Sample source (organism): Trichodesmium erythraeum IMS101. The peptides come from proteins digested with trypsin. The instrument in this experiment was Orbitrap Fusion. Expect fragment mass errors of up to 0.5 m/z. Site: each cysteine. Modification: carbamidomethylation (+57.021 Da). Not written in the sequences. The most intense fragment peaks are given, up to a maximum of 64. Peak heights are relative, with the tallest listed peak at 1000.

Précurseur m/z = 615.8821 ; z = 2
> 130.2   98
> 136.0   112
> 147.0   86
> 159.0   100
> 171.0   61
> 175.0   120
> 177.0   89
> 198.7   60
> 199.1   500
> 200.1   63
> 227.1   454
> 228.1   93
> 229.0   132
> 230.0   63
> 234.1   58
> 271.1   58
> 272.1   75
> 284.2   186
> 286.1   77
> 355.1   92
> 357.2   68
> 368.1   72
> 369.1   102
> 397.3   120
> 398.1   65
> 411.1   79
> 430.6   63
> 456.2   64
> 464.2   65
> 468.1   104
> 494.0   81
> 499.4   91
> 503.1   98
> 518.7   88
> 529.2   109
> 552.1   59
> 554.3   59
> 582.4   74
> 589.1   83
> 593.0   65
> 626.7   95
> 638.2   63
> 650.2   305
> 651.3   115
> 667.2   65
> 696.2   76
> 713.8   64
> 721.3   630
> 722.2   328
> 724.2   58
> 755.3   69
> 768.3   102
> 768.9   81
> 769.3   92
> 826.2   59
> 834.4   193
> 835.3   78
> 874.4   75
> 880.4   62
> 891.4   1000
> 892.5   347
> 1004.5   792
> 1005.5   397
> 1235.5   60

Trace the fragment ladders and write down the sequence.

The precursor ion (m/z 615.8821, charge 2+) has a neutral mass of 1229.750 Da.

The y series goes from the C-terminus, and its starting value is water plus a proton (19.018):
y1 175.0: +156.0 = R
y? 503.1: +328.1 = unidentified residues
y? 650.2: +147.1 = F
y? 721.3: +71.1 = A
y? 834.4: +113.1 = L/I
y? 891.4: +57.0 = G
y? 1004.5: +113.1 = L/I
From the end of the y ladder to the whole peptide (MH+): 226.3 = possibly E + P, or L/I + L/I

b series read N-terminus first; origin at a proton (1.007):
b2 227.1: +226.1 = possibly E + P, or L/I + L/I
b4 397.3: +170.2 = possibly A + V, or G + L/I

Sequence with mass gaps: [226.1]LGLAF[328.1]R. Read L as L or I.

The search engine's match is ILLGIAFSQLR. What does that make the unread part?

The gap of 226.1 is IL, calculated 226.168.
The gap of 328.1 is SQL, calculated 328.175.
Peptide mass: 1229.750 Da (calculated).

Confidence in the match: high
Ions assigned: 891.4 = y8, 1004.5 = y9, 721.3 = y6, 199.1 = a2, 227.1 = b2, 1005.5 = y9 13C, 892.5 = y8 13C, 722.2 = y6 13C, 650.2 = y5, 834.4 = y7, 175.0 = y1, 397.3 = b4, 651.3 = y5 13C, 369.1 = a4, 503.1 = y4, 835.3 = y7 13C, 874.4 = y8-NH3, 271.1 = y2-NH3